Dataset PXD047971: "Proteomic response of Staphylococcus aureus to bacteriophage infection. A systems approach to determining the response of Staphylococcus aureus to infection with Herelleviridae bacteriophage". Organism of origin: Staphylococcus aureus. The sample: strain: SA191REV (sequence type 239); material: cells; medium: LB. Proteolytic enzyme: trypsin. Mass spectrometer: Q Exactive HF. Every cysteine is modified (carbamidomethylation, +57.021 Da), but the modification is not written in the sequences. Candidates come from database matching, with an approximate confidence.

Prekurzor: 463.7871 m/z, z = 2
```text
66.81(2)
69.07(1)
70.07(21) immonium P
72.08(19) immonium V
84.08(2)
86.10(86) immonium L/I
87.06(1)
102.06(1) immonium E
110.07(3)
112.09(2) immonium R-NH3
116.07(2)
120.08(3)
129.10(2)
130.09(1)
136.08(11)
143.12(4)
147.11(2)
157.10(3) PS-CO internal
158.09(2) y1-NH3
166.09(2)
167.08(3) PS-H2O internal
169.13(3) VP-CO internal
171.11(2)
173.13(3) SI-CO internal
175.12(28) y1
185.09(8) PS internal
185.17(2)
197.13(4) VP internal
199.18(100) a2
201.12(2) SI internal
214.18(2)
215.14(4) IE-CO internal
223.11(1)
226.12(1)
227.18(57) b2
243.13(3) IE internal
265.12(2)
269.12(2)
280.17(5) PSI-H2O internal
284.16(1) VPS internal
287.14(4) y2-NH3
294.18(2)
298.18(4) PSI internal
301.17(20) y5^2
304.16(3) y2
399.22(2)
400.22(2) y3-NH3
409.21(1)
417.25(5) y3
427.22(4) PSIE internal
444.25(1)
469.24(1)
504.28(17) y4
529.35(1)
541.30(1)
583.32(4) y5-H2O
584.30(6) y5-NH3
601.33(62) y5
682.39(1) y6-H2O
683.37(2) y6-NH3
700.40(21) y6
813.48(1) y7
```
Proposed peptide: LIVPSIER
How sure: confident
Molecular formula: C42H75N11O12; Mass error: -0.0 ppm; Intensity explained: 90%; Bonds covered: 7 of 7; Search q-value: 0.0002; Stretches of unproven order: none